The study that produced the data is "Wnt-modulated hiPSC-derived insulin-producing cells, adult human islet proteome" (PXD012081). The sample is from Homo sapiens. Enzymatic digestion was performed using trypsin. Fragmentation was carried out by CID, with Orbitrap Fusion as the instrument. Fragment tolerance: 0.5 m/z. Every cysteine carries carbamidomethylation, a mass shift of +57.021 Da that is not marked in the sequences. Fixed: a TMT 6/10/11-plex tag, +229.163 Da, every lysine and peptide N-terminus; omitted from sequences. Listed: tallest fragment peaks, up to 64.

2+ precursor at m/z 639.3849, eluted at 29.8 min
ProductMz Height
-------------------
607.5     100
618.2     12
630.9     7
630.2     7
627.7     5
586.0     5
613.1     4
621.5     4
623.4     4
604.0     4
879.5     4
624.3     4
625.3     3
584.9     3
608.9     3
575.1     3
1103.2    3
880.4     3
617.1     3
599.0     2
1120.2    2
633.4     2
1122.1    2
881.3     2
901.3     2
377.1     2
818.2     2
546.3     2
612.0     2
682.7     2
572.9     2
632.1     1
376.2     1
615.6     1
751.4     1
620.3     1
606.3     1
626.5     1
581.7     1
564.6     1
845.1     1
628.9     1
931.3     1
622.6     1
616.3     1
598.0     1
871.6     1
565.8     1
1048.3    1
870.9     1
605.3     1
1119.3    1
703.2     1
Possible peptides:
1) M(ox)VQQLGK [65%]
2) something unlisted [35%]
Neutral mass: 1276.755 Da
Fragment assignments: none